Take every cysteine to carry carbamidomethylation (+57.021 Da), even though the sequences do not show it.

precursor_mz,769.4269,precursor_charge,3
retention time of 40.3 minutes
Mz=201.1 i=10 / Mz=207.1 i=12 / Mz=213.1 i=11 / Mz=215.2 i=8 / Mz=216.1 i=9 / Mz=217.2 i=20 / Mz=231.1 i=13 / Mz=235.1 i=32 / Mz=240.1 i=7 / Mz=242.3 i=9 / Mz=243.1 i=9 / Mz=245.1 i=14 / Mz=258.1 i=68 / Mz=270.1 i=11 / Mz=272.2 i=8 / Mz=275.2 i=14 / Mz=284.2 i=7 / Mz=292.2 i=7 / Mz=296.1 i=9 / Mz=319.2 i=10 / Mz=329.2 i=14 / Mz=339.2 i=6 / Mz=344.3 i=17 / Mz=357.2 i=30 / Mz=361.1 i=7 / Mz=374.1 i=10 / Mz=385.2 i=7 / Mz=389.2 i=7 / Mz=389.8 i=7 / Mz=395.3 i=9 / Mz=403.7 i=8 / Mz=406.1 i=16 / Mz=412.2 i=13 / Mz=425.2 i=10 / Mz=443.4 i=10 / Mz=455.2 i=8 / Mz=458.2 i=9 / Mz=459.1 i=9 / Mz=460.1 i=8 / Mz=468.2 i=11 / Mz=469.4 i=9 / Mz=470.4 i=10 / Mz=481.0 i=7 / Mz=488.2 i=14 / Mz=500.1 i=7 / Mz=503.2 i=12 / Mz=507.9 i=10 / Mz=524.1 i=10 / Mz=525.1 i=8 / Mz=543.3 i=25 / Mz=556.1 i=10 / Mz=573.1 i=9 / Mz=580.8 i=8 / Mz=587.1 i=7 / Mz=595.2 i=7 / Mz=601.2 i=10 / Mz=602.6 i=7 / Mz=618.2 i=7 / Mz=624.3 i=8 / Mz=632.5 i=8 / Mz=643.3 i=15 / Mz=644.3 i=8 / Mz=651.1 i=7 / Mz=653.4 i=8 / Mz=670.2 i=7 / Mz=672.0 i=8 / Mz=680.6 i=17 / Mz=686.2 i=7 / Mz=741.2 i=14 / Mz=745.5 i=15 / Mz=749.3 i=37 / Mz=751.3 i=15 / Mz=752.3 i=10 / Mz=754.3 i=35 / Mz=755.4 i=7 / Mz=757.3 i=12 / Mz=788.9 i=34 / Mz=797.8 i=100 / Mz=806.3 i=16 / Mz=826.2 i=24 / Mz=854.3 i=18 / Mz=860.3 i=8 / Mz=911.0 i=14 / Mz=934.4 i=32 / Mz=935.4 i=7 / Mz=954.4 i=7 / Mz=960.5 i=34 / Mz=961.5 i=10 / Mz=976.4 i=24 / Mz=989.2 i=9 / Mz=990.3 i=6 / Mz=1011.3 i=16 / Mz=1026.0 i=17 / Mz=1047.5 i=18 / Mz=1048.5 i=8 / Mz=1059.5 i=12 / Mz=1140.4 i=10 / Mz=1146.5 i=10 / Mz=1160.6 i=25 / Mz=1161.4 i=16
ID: KLTDQGYQLVTVSQLEEVKK - 0.99
Elemental formula: C102H172N26O34; Intensity explained: 20%; Bond coverage: 14 of 19; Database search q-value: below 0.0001; Source protein: Peptidoglycan-N-acetylmuramic acid deacetylase PdaC (pdaC, O34798); Position in protein: 443-462; Precursor neutral mass: 2305.259 Da
What each peak is: 242.3 b2 | 275.2 y2 | 374.1 y3 | 403.7 b7++ | 458.2 b4 | 503.2 y4 | 580.8 y10++ | 624.3 b11++ | 632.5 y5 | 643.3 b6 | 644.3 b6 isotope | 745.5 y6 | 934.4 b8 | 935.4 b8 isotope | 960.5 y8 | 961.5 y8 isotope | 1047.5 b9 | 1048.5 b9 isotope | 1059.5 y9 | 1160.6 y10 | 1161.4 y10 isotope

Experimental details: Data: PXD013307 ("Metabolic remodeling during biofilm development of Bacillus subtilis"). The origin of the sample is Bacillus subtilis subsp. subtilis NCIB 3610 = ATCC 6051 = DSM 10. Sample details: strain: NCIB 3610; material: pellicle biofilm cells; time: 32 h. Proteolysis: trypsin. Fragmented using HCD. The fragment scans are low resolution (about ±0.5 m/z).